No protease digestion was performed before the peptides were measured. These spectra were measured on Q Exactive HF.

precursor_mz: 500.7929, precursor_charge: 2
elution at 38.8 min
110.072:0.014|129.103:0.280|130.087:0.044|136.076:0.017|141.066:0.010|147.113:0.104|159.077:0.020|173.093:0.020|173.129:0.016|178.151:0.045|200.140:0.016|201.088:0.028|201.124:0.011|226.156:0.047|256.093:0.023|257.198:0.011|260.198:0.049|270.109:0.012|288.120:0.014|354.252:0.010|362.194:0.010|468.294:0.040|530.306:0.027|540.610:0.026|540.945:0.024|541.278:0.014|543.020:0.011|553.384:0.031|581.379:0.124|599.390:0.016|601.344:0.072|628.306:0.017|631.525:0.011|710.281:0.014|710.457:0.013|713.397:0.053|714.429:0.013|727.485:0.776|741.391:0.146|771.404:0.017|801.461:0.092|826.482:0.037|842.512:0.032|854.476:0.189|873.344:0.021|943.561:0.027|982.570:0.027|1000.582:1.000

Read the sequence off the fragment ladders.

Precursor record: m/z 500.7929 | charge 2+ | neutral mass 999.571 Da.

The y ions, taken from the C-terminus, build up from water plus a proton (19.018):
y1 147.113: +128.095 = K
y2 260.198: +113.085 = L/I
y? 727.485: +467.287 = a gap, left open
y? 842.512: +115.027 = D
y? 943.561: +101.049 = T
Remainder from the last y ion to MH+: 57.02 = G

Take a proton (1.007) as the start and read the b series from the N-terminus:
b2 159.077: +158.070 = a mass that would fit A + S, or G + T
b? 628.306: +469.229 = a gap, left open
b? 741.391: +113.085 = L/I
b? 854.476: +113.085 = L/I
What is left from the last b ion to MH+ less water: 128.09 = K

b 628.306 plus y 727.485 differs from the neutral mass plus two protons by 354.21 = a gap, left open

From these steps alone: GTD[gap 354.21]LLK. Leu and Ile weigh the same, so both are written L.

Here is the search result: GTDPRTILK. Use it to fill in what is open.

Gap 354.21 -> PRT (354.202)
The peptide's calculated mass is 999.571 Da.

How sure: 99%
Peak labels: 147.113: y1; 260.198: y2; 727.485: y6; 842.512: y7; 943.561: y8; 159.077: b2; 628.306: b6; 741.391: b7; 854.476: b8; 129.103: y1-18; 130.087: y1-17; 710.457: y6-17; 141.066: b2-18; 256.093: b3-18; 362.194: b7-18(2+); 713.397: a7; 826.482: a8; 1000.582: precursor; 468.294: int(PRTI); 581.379: int(PRTIL)